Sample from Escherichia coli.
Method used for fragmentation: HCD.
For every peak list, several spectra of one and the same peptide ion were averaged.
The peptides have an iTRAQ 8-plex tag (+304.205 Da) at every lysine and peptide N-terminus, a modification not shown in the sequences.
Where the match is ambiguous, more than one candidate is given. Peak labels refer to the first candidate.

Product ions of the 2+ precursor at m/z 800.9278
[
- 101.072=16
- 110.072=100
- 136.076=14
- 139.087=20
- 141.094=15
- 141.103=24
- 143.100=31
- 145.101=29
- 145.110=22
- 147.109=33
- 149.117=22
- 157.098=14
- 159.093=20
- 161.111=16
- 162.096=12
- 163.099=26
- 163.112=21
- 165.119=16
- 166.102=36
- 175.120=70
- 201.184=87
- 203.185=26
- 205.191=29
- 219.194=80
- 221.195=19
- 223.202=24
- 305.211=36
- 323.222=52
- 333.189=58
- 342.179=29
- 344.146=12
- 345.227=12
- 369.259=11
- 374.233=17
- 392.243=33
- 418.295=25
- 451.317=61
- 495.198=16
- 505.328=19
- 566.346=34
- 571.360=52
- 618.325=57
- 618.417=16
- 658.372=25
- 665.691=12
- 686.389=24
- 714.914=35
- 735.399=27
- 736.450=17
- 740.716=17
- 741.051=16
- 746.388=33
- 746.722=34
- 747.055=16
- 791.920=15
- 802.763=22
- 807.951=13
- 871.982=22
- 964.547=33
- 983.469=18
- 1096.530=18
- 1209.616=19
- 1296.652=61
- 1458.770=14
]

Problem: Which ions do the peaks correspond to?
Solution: 175.120 -> y1 +R | 333.189 -> y3 +AS | 618.325 -> y6 +GLD | 1096.530 -> y10 | 1209.616 -> y11 +L | 392.243 -> b1 +S | 505.328 -> b2 +L | 618.417 -> b3 +L | 791.920 -> parent-H2O++ | 136.076 -> immonium Y | 305.211 -> whole tag

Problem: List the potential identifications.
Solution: SLLSYDGLDASR 99%

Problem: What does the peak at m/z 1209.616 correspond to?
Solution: Peak at m/z 1209.616, assigned y11: the last 11 residues (LLSYDGLDASR), charge 1+.

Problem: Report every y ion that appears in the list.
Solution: y1, y3, y6, y10 and y11.

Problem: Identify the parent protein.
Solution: Bifunctional aspartokinase/homoserine dehydrogenase 2 (metL, P00562), residues 503 to 514.